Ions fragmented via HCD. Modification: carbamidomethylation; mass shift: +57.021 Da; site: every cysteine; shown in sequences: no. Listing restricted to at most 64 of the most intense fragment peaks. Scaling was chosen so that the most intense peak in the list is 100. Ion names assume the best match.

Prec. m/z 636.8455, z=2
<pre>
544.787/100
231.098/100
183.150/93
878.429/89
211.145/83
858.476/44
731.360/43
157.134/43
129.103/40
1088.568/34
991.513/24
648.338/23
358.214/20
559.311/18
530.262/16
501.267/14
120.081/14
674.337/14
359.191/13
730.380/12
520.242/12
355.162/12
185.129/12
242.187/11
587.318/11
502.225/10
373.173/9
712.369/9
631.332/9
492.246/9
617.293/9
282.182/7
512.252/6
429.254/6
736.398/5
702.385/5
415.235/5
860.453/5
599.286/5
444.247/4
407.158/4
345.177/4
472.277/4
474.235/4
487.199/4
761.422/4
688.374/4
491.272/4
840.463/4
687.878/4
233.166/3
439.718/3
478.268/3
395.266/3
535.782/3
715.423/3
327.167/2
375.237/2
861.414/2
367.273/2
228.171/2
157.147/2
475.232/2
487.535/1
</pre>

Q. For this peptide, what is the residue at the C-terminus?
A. It is aspartate (D).

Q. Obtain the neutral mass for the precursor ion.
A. It comes to 1271.676 Da, via (m/z − 1.00728) × 2.

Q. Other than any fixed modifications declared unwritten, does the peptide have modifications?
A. Yes. Modification entry: deamidation on N7.

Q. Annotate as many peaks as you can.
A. 544.787 -> y10++, 231.098 -> y2, 183.150 -> internal IP-CO, 878.429 -> y8, 211.145 -> internal IP, 731.360 -> y7, 157.134 -> a2, 1088.568 -> y10, 991.513 -> y9, 358.214 -> internal PLF, 559.311 -> y5, 530.262 -> internal PLFGN[Deamidated], 120.081 -> immonium F, 674.337 -> y6, 359.191 -> y3, 185.129 -> b2, 242.187 -> internal LK, 373.173 -> internal GN[Deamidated]SL, 617.293 -> internal PLFGN[Deamidated]S, 282.182 -> b3, 415.235 -> internal PLFG, 444.247 -> internal N[Deamidated]SLK, 407.158 -> internal FGN[Deamidated]S, 472.277 -> y4, 439.718 -> y8++, 395.266 -> b4, 535.782 -> y10-H2O++, 367.273 -> a4

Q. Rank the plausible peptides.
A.
1. AIPLFGN[Deamidated]SLKPD [near certain]

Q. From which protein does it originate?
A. Aldo-keto reductase family 7 member A3 (AKR7A3, O95154), residues 78 to 89.

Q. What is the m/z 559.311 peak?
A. Ion y5 is the peak at m/z 559.311: the last 5 residues (SLKPD), charge 1+.

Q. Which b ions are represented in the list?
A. b2, b3 and b4.

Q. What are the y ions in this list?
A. y2, y3, y4, y5, y6, y7, y8, y9 and y10.